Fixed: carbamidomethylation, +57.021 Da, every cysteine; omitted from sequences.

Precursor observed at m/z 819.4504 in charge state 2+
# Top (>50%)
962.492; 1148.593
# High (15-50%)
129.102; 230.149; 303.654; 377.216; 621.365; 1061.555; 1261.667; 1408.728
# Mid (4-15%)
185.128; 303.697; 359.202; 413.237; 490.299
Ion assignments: 621.365 y_5, 962.492 y_8 +PED, 1061.555 y_9 +V, 1148.593 y_10 +S, 1261.667 y_11 +I, 1408.728 y_12 +F, 230.149 b_2 +TK, 377.216 b_3 +F, 490.299 b_4 +I, 359.202 b_3-H2O
First choice: TKFISVPEDYLLGR, good, 90%
Chemical formula: C76H120N18O22
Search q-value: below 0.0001

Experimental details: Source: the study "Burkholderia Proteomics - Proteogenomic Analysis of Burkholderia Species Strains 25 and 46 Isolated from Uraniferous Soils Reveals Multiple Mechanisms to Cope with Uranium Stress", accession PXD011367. Organism(s): Burkholderia sp. H5.7(2011). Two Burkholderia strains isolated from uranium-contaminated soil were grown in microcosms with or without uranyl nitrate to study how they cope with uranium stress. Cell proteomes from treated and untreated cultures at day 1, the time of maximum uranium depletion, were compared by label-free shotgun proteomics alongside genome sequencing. Sample details: strain: SRS-46; genome: SAMN08567954; material: cells; treatment: untreated (no uranium); dose: 0 µM uranium; time: 1 day; medium: 4 M medium with 0.04% yeast extract. Protease: trypsin. Data were collected on Q Exactive.